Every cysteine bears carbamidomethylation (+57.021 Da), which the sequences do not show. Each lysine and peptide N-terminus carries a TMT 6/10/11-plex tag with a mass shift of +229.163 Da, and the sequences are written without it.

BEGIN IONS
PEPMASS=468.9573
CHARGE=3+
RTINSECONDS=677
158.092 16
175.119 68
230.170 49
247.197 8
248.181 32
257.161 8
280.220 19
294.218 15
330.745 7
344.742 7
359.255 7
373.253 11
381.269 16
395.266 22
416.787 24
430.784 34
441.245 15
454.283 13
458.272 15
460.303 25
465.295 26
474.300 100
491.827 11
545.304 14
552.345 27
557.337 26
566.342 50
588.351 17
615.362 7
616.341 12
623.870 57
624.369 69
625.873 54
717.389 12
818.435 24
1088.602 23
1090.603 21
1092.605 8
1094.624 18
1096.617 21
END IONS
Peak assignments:
ion	m/z
y1	175.12
y4	458.27
y5	545.30
y6	616.34
y7	717.39
y8	818.44
b1^2	294.22
b2^2	344.74
b3^2	395.27
b4^2	430.78
b5^2	474.30
b7^2	566.34
y1-NH3	158.09
y2-NH3	257.16
y4-NH3	441.25
b5-H2O^2	465.30
b7-H2O^2	557.34
cleaved tag	230.17
Putative peptide: KTTASPSVR
Conf.: confident, 99%
Other contenders: none
Molecular formula: C55[13C]8H111N15[15N]2O18
Calculated monoisotopic mass: 1403.8502 Da
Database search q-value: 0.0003
Order not fixed by the main ion series: P6-S7

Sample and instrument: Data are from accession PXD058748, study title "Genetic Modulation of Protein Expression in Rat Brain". Sampled organism(s): Rattus norvegicus. Proteolysis was carried out with trypsin. Measured on Orbitrap Fusion (HCD).